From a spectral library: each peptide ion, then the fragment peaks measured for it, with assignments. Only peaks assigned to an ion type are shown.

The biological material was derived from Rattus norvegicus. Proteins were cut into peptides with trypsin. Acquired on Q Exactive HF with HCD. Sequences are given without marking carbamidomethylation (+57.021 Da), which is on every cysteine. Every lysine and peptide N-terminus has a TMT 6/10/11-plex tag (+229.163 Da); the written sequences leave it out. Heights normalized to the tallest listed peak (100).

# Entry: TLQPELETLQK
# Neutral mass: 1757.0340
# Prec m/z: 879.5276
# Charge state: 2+
# m/e  abundance (%)  Annotation
572.362  100  b3
1186.693  77  y8
230.171  53  cleaved tag
444.303  37  b2
376.276  36  y1
331.219  30  b1
871.021  28  p-17^2
504.334  19  y2
870.522  16  p-18^2
718.470  16  y4
544.366  14  a3
960.600  11  y6
617.418  10  y3
1427.832  10  y10
798.454  9  b5
1314.746  8  y9
1040.587  8  b7
1297.726  6  y9-17
1141.627  6  b8
303.224  6  a1
1254.706  6  b9
1383.784  5  b10+i
416.310  5  a2
911.544  5  b6
1382.785  5  b10
593.853  4  y8^2
648.874  3  y9-18^2
426.293  3  b2-18
1296.745  3  y9-18
Chance of being right: 0.99